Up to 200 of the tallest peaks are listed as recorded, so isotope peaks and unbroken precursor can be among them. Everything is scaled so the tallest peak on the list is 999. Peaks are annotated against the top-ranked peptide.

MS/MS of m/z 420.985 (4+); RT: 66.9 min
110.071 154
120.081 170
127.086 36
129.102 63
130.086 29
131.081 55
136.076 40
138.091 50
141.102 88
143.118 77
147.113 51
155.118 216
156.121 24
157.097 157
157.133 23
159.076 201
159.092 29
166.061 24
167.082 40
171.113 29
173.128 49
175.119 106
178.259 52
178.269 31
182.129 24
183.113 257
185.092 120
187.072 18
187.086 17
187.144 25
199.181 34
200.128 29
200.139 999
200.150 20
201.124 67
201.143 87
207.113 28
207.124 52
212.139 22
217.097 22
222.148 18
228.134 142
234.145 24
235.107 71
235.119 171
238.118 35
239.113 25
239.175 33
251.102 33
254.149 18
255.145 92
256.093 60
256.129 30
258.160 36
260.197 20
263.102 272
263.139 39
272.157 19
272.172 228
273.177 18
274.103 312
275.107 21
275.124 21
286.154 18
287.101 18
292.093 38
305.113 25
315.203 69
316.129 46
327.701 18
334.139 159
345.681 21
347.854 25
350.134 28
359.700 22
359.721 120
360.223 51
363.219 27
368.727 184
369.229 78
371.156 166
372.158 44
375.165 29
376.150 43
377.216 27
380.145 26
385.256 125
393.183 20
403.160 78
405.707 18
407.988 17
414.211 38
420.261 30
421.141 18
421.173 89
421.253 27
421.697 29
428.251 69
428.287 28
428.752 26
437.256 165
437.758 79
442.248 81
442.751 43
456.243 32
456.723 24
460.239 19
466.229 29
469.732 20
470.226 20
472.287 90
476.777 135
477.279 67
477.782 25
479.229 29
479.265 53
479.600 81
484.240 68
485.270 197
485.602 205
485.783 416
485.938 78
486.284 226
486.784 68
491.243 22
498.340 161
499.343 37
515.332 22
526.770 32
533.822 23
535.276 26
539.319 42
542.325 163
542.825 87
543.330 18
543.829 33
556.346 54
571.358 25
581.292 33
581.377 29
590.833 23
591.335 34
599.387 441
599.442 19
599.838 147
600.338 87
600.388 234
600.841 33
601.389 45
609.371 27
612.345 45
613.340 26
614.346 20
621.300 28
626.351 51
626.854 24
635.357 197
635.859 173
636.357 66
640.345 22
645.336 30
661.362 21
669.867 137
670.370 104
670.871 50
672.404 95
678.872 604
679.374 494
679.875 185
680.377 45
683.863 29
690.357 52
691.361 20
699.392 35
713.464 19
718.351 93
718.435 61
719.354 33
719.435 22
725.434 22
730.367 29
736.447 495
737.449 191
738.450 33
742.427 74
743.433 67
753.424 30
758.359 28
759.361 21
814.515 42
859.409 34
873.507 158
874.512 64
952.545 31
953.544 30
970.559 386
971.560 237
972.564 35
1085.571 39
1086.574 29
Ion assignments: y1 175.119; y2 272.172; y3 385.256; y4 498.340; y5 599.387; y6 736.447; y6²⁺ 368.727; y7 873.507; y7²⁺ 437.256; y8 970.559; y8²⁺ 485.783; y9²⁺ 542.325; y10²⁺ 599.838; y11²⁺ 635.357; y12²⁺ 678.872; y13³⁺ 485.270; b2 228.134; y2-NH3 255.145; y5-H2O 581.377; y6-H2O 718.435; y6-H2O²⁺ 359.721; y7-H2O²⁺ 428.251; y8-H2O 952.545; y8-H2O²⁺ 476.777; y10-H2O²⁺ 590.833; y11-H2O²⁺ 626.351; y12-H2O²⁺ 669.867; b5-NH3 466.229; a2 200.139; int. SA-CO 131.081; int. PS-CO 157.097; int. SA 159.076; int. PS-H2O 167.082; int. PS 185.092; int. AD 187.072; int. PH-CO 207.124; int. PH 235.119; int. PSA-H2O 238.118; int. HT 239.113; int. SAD-H2O 256.093; int. PSA 256.129; int. SAD 274.103; int. HH 275.124; int. PSAD 371.156; int. PSADL 484.240; int. PSADLP 581.292; int. PHHTLL 699.392; imm H 110.071; a2 13C 201.143; y2 13C 273.177; int. SAD 13C 275.107; y6-H2O²⁺ 13C 360.223; y6²⁺ 13C 369.229; int. PSAD 13C 372.158; y7-H2O²⁺ 13C 428.752; y7²⁺ 13C 437.758; y8-H2O²⁺ 13C 477.279; y8-H2O²⁺ 13C2 477.782; y13³⁺ 13C 485.602; y13³⁺ 13C2 485.938; y8²⁺ 13C 486.284; y8²⁺ 13C2 486.784; y4 13C 499.343; y9²⁺ 13C 542.825; y9²⁺ 13C2 543.330; y10-H2O²⁺ 13C 591.335; y10²⁺ 13C 600.338; y10²⁺ 13C2 600.841; y11-H2O²⁺ 13C 626.854; y11²⁺ 13C 635.859; y11²⁺ 13C2 636.357; y12-H2O²⁺ 13C 670.370; y12-H2O²⁺ 13C2 670.871; y12²⁺ 13C 679.374; y12²⁺ 13C2 679.875; y12²⁺ 13C3 680.377; y6-H2O 13C 719.435; y6 13C 737.449; y6 13C2 738.450; y7 13C 874.512; y8-H2O 13C 953.544; y8 13C 971.560; y8 13C2 972.564
Best hit: NLPSADLPHHTLLPR
Confidence in the match: 99%
Not ruled out: none close
Modifications: none; Chemical formula: C75H121N23O21; Explained intensity: 67%; Source protein: Protein phosphatase type 2A regulatory subunit RTS3 (RTS3, P53289); Position in protein: 199-213

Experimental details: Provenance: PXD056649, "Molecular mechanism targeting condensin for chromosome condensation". Source organism: Saccharomyces cerevisiae. The sample: material: recombinant full-length Sgo1 with condensin holo-complex; treatment: BS3 crosslinking; extract: gel band, GluC then trypsin digest. Cleaved with trypsin. Acquired on Orbitrap Fusion Lumos.